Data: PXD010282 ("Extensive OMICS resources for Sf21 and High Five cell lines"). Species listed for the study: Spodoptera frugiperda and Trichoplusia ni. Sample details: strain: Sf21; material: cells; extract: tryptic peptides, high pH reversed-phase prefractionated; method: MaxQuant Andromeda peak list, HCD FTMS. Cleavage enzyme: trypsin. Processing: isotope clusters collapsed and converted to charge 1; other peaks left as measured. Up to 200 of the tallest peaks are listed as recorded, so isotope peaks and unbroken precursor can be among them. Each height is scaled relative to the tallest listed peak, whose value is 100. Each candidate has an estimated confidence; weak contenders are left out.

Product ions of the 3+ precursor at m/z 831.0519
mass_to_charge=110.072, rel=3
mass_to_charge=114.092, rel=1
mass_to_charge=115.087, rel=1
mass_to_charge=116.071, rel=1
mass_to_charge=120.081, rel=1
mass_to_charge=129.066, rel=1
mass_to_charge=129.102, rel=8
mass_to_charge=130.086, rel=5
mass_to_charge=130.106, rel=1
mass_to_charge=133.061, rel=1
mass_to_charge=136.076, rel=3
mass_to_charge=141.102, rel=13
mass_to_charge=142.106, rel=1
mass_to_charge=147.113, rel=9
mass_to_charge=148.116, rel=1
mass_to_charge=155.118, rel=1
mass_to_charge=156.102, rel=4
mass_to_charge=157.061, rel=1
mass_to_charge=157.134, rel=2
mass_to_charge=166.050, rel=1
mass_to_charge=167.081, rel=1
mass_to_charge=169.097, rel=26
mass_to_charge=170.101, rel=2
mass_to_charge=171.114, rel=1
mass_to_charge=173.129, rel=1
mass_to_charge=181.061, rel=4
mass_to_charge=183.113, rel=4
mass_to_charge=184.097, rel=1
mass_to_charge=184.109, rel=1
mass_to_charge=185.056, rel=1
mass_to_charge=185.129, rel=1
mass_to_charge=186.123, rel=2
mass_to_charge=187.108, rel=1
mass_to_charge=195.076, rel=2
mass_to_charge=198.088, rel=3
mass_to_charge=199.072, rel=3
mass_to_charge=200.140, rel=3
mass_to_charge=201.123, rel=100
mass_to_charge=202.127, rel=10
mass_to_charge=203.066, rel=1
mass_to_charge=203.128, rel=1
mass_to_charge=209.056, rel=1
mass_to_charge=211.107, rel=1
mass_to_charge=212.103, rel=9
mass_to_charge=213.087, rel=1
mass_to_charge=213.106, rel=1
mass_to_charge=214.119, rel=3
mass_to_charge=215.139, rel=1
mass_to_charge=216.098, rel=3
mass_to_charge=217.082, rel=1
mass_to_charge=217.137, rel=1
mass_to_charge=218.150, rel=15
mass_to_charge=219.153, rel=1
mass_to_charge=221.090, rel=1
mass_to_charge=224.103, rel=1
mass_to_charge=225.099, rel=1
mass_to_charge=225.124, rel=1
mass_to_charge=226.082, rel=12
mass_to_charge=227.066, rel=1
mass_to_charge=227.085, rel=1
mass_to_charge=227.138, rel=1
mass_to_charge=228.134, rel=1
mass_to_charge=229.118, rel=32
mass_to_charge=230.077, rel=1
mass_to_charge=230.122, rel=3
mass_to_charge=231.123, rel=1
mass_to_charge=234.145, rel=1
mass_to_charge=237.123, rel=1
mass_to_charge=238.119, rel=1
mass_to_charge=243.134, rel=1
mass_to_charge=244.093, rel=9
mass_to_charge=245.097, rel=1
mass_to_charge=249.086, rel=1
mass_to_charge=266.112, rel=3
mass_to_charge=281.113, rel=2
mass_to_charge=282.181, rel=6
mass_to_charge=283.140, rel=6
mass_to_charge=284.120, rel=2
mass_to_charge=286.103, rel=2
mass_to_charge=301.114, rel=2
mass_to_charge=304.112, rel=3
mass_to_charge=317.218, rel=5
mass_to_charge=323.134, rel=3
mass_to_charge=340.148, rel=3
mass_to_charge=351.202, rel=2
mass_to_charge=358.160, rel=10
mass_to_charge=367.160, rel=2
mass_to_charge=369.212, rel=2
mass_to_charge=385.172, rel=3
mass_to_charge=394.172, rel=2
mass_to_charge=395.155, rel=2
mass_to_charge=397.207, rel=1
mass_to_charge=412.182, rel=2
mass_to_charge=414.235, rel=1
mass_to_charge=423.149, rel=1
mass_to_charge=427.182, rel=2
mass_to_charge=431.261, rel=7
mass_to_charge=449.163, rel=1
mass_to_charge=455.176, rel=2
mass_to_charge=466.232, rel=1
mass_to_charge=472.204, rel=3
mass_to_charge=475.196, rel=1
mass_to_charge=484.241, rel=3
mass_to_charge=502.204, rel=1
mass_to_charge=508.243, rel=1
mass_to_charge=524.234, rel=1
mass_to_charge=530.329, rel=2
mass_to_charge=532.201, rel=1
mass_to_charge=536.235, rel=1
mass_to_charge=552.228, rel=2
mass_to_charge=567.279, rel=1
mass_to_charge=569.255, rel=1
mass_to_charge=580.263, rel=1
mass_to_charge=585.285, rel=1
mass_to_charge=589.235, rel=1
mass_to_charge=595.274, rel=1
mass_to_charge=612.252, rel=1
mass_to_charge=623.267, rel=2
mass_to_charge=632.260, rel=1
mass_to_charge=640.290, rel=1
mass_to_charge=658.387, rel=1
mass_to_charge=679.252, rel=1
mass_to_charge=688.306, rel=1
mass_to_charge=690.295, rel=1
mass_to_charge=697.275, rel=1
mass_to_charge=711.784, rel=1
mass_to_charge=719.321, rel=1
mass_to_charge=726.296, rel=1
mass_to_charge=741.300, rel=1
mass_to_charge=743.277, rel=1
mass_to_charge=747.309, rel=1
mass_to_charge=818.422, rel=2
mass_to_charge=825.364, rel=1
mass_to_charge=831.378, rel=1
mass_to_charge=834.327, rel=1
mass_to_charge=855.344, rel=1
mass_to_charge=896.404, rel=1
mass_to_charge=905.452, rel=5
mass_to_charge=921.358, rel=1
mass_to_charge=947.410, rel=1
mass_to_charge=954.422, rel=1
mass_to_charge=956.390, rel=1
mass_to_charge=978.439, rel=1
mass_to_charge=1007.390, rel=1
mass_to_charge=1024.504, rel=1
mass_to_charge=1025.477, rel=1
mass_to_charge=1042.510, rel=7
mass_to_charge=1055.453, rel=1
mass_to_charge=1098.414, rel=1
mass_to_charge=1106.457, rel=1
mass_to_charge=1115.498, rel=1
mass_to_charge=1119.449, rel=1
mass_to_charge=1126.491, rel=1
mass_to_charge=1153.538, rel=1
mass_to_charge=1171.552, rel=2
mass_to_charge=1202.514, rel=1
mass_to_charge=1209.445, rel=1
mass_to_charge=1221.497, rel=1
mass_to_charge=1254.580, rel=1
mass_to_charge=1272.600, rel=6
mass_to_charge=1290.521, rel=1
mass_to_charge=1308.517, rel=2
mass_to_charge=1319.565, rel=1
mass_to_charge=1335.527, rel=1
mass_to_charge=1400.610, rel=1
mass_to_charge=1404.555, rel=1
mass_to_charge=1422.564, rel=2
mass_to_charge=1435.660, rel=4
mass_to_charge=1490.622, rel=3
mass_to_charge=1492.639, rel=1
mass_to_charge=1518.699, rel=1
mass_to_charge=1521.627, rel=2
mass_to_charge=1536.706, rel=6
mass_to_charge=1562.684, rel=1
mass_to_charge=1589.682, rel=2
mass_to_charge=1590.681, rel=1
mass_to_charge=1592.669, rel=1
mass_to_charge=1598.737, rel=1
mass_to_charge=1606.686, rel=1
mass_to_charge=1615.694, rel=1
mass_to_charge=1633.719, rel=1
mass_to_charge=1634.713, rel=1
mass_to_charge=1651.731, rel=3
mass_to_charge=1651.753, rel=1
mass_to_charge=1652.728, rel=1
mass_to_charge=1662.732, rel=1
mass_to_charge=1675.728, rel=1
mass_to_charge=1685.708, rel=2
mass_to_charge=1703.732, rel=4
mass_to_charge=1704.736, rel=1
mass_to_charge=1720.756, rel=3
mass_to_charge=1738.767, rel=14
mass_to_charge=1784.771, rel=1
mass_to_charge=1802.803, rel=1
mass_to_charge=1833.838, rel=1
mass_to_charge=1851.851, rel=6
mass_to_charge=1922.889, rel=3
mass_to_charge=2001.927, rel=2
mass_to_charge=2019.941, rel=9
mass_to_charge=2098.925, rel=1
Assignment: DIENPAISDTYTEHSC(cam)QVNVAK (prob. 0.99)
Monoisotopic mass: 2490.1333 Da
Precursor error: +0.2 ppm
Explained intensity: 79%
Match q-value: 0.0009
Precursor neutral mass: 2490.134 Da
Peak annotations:
y1	147.113
y2	218.150
y3	317.218
y4	431.261
y5	530.329
y6	658.387
y7	818.422
y8	905.452
y9	1042.510
y10	1171.552
y11	1272.600
y12	1435.660
y13	1536.706
y14	1651.731
y15	1738.767
y16	1851.851
y17	1922.889
y18	2019.941
b2	229.118
b3	358.160
b4	472.204
b5	569.255
b6	640.290
y1-H2O	129.102
y1-NH3	130.086
y2-H2O	200.140
y4-NH3	414.235
y9-H2O	1024.504
y9-NH3	1025.477
y10-H2O	1153.538
y11-H2O	1254.580
y13-H2O	1518.699
y14-H2O	1633.719
y15-H2O	1720.756
y16-H2O	1833.838
y18-H2O	2001.927
b2-H2O	211.107
b3-H2O	340.148
b4-NH3	455.176
b5-NH3	552.228
b6-NH3	623.267
b11-NH3	1202.514
a2	201.123
int(PA-CO)	141.102
int(AI-CO)	157.134
int(PA)	169.097
int(VA)	171.114
int(NP-CO)	184.109
int(SD-H2O)	185.056
int(AI)	185.129
int(VN-CO)	186.123
int(DT-H2O)	199.072
int(SD)	203.066
int(NP)	212.103
int(VN)	214.119
int(IE-CO)	215.139
int(EN-CO)	216.098
int(DT)	217.082
int(HS)	225.099
int(IE-H2O)	225.124
int(EN-H2O)	226.082
int(QV)	228.134
int(IE)	243.134
int(EN)	244.093
int(PAI)	282.181
int(NPA)	283.140
int(SDT-H2O)	286.103
int(SDT)	304.112
int(PAIS)	369.212
int(ENPA)	412.182
int(SC(cam)QV)	475.196
int(PAISD)	484.241
int(PAISDT)	585.285
Imm-H	110.072
Imm-Y	136.076
y1-H2O M+1	130.106
int(PA-CO) M+1	142.106
y1 M+1	148.116
int(PA) M+1	170.101
a2 M+1	202.127
a2 M+2	203.128
int(NP) M+1	213.106
y2 M+1	219.153
int(EN-H2O) M+1	227.085
b2 M+1	230.122
b2 M+2	231.123
int(EN) M+1	245.097
y14-H2O M+1	1634.713
y14 M+1	1652.728